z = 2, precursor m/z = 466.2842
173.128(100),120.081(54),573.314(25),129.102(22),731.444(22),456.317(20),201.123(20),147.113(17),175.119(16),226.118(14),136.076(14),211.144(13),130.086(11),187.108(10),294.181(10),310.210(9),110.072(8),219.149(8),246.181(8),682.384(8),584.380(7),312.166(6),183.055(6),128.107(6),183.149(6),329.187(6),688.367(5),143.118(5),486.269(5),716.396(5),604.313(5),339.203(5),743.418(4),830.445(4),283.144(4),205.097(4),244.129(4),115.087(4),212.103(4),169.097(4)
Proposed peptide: TVFGAPLVK
Estimated probability: 99%
Mods: none
Monoisotopic mass: 930.5539 Da
Mass error: -0.0 ppm
Intensity explained: 66%
Neutral mass: 930.554 Da
Residues whose order the peaks leave open: T1-V2, G4-A5, P6-L7
Peak labels: 147.113 [y1], 246.181 [y2], 456.317 [y4], 584.380 [y6], 731.444 [y7], 201.123 [b2], 129.102 [y1-H2O], 130.086 [y1-NH3], 173.128 [a2], 169.097 [internal AP], 183.149 [internal PL-CO], 205.097 [internal FG], 211.144 [internal PL], 226.118 [internal GAP], 310.210 [internal PLV], 339.203 [internal GAPL], 120.081 [imm(F)]

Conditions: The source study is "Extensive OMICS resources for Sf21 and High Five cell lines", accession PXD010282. Species listed for the study: Spodoptera frugiperda and Trichoplusia ni. Sample details: strain: Sf21; material: cells; extract: tryptic peptides, high pH reversed-phase prefractionated; method: MaxQuant Andromeda peak list, HCD FTMS. Cleavage enzyme: trypsin. The peak lists were processed by MaxQuant, which moves fragments of known charge to their 1+ m/z.